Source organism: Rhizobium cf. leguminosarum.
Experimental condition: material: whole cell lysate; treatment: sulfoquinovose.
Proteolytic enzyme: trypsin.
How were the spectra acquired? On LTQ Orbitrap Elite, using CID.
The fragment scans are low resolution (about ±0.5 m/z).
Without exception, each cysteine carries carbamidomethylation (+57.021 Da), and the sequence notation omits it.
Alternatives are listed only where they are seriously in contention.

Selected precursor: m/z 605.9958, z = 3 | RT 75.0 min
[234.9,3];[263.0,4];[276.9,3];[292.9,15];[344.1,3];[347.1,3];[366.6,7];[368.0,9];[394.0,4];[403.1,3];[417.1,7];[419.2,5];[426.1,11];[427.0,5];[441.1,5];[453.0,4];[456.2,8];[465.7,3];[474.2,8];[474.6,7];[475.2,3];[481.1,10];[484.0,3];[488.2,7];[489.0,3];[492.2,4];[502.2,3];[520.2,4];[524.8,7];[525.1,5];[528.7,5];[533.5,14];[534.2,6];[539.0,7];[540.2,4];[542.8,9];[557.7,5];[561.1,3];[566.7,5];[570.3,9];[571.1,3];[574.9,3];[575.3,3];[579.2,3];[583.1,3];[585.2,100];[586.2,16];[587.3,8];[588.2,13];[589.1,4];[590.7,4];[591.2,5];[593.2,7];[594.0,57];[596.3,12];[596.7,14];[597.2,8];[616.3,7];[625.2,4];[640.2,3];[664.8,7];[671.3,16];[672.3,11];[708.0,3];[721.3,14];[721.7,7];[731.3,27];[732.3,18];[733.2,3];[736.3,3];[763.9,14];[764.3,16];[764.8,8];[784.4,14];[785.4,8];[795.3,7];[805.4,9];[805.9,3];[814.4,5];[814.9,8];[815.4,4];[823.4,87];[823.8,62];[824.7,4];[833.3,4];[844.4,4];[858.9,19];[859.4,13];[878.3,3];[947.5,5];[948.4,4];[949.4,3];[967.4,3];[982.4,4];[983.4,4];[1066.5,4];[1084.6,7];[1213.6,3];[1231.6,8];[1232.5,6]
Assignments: {"b11^2": 542.8, "y5": 585.2, "y5 13C": 586.2, "y11^2": 596.7, "b6": 625.2, "y13^2": 721.3, "y15^2": 823.4, "y7": 833.3, "y16^2": 858.9, "b11": 1084.6, "b12": 1231.6, "b12 13C": 1232.5}
Candidates, best first:
1) VAGFIHIGSTTFPAIER, probability 0.99
Chemical formula: C84H130N22O23
Mass error: -1.3 ppm
Share of listed intensity explained: 30%
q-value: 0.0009
Precursor neutral mass: 1814.966 Da